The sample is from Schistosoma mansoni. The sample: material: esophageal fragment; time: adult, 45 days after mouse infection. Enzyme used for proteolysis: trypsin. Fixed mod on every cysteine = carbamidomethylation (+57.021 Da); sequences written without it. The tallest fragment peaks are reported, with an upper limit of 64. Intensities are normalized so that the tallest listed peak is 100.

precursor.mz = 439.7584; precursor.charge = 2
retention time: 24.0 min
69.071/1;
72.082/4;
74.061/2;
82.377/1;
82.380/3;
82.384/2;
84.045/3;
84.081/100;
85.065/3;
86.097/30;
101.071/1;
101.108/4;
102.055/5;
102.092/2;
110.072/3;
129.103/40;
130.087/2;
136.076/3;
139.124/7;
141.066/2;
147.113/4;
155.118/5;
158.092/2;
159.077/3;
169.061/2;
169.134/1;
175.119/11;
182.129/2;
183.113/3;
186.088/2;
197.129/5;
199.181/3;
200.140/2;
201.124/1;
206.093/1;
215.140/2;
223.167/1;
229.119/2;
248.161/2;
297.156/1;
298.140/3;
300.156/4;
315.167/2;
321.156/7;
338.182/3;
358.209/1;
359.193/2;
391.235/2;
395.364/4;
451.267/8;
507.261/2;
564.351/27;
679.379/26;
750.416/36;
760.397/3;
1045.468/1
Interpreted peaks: 175.119 [y1 +R] | 338.182 [y2 +Y] | 451.267 [y3 +I] | 564.351 [y4 +I] | 679.379 [y5 +D] | 750.416 [y6 +A] | 200.140 [b2 +KA] | 315.167 [b3 +D] | 158.092 [y1-NH3] | 321.156 [y2-NH3] | 182.129 [b2-H2O] | 183.113 [b2-NH3] | 297.156 [b3-H2O] | 298.140 [b3-NH3] | 101.108 [a1] | 201.124 [internal-DI-CO] | 229.119 [internal-DI] | 300.156 [internal-ADI] | 84.081 [imm. K-NH3] | 86.097 [imm. L/I] | 136.076 [imm. Y]
Best candidate: KADIIYR
How sure: confident, 99%
PTMs: none
Matched intensity: 69%
Organism: Schistosoma mansoni
Observed mass: 877.502 Da